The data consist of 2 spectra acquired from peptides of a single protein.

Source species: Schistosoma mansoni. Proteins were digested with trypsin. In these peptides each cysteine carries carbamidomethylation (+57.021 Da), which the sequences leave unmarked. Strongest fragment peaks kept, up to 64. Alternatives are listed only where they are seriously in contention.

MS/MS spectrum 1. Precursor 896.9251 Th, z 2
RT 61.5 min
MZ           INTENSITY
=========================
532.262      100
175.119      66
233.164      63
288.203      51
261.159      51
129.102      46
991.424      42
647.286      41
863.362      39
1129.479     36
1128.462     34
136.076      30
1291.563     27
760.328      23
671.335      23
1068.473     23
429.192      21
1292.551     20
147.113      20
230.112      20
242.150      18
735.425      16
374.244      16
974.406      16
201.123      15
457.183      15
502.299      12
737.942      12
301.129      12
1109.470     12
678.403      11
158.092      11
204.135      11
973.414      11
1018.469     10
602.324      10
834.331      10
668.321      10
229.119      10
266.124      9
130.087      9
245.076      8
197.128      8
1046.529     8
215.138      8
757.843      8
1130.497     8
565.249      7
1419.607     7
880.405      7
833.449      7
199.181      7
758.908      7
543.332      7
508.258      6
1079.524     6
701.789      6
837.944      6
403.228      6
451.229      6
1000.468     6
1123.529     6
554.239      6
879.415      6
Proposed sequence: FILQYHQTDDGHYR (high)
Ions assigned:
175.119: y1
532.262: y4
647.286: y5
863.362: y7
991.424: y8
1128.462: y9
1291.563: y10
1419.607: y11
261.159: b2
374.244: b3
502.299: b4
158.092: y1-NH3
973.414: y8-H2O
974.406: y8-NH3
701.789: y11-NH3++
757.843: y12-H2O++
233.164: a2
230.112: int. QT
242.150: int. LQ
266.124: int. HQ
301.129: int. YH
136.076: immonium Y

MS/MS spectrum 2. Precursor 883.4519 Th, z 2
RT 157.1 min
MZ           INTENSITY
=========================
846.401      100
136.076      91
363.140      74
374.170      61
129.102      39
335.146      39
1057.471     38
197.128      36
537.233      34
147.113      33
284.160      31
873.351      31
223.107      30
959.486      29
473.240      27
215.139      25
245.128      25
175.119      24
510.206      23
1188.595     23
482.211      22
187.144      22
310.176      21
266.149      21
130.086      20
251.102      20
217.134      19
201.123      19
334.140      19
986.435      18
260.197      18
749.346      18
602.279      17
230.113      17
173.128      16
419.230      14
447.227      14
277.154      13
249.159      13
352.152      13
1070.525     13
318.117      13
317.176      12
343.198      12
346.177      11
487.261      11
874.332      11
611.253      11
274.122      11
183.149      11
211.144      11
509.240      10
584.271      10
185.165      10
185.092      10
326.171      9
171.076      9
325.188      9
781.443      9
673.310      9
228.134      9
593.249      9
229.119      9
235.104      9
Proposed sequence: LTSYLTQLPFEYYK (high)
Ions assigned:
147.113: y1
310.176: y2
473.240: y3
602.279: y4
749.346: y5
846.401: y6
959.486: y7
1188.595: y9
215.139: b2
129.102: y1-H2O
130.086: y1-NH3
584.271: y4-H2O
1070.525: y8-NH3
197.128: b2-H2O
284.160: b3-H2O
447.227: b4-H2O
187.144: a2
325.188: int. LTQ-H2O
334.140: int. TSY-H2O
343.198: int. LTQ
352.152: int. TSY
374.170: int. PFE
537.233: int. PFEY
136.076: immonium Y

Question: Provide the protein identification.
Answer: Transmembrane 9 superfamily member (A0A5K4F0B1).

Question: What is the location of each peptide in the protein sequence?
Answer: LTSYLTQLPFEYYK (42-55), FILQYHQTDDGHYR (168-181).

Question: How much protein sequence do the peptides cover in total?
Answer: Sequence coverage: 28/633 residues, 4%.